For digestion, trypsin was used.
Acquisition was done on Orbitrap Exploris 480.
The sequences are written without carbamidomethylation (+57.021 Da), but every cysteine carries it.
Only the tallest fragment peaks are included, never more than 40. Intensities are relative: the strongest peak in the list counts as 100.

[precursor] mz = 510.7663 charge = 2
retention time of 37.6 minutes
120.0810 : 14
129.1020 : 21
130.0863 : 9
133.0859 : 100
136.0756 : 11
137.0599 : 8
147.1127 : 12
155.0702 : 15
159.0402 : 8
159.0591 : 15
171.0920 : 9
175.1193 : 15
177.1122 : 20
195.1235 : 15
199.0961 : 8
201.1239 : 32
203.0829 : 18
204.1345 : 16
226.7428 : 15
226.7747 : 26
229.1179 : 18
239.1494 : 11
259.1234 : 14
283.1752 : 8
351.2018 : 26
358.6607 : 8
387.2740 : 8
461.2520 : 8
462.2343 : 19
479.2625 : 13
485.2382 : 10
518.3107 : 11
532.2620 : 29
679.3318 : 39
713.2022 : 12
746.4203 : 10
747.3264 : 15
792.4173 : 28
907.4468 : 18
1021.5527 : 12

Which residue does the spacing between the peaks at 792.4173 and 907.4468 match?
A gap of 115.0295 fits aspartate (D), residue mass 115.0269.

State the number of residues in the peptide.
8 amino acid residues.

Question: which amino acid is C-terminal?
R, arginine.

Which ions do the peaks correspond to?
120.08: imm(F), 175.12: y1, 201.12: a2, 229.12: b2, 532.26: y4, 679.33: y5, 792.42: y6, 907.45: y7

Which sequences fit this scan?
LDLFGNWR 0.99

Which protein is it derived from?
Snake venom metalloproteinase (A0A1L8D5X9, Bothrops atrox), residues 269 to 276; it is shared, with other genes numbering 1.